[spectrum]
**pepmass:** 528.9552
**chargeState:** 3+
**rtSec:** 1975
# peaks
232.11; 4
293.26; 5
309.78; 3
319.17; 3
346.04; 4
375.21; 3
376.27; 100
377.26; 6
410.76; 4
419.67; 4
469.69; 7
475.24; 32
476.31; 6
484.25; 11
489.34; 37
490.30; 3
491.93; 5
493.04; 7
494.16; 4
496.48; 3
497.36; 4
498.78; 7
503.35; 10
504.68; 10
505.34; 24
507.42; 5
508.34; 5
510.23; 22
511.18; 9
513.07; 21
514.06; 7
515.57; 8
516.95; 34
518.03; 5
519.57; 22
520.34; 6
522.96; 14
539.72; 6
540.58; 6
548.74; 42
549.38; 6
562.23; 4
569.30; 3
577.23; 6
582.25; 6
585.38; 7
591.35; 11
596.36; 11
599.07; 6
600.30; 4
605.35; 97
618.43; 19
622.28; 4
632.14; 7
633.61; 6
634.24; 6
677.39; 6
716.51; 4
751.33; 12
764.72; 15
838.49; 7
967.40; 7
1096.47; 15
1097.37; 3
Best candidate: [TMT6plex]-TYQESEEIK[TMT6plex]
Est. probability: 0.99
Modified residues: a TMT 6/10/11-plex tag on the N-terminus and a TMT 6/10/11-plex tag on K9; Formula: C64[13C]8H115N13[15N]2O24; Error: -0.7 ppm; Matched intensity: 54%; Backbone bonds with an ion: 6 of 8; Protein's organism: Homo sapiens
Peaks accounted for:
y1: 376.27
y2: 489.34
y3: 618.43
b3: 622.28
b4: 751.33
b5: 838.49
b5 2+: 419.67
b6: 967.40
b6 2+: 484.25
b7: 1096.47
b7 2+: 548.74
b8 2+: 605.35
b6-H2O 2+: 475.24
b8-H2O 2+: 596.36
precursor-H2O 3+: 522.96
y1 M+1: 377.26
y2 M+1: 490.30
b7 M+1: 1097.37

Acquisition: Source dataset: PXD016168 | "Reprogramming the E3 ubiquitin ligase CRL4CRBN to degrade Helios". The sample analysed here came from Homo sapiens. Sample details: run type: fraction series; strain: Jurkat; material: cells; health: T-cell acute lymphoblastic leukemia cell line; time: 4 hours; tmt channels: vehicle (DMSO) x3, ALV1 1 µM, ALV2 1 µM; fraction: 4. Peptides were generated by digestion with trypsin. Recorded with CID fragmentation (instrument: Orbitrap Fusion Lumos). Fragment masses are of low resolution, good to about 0.5 m/z.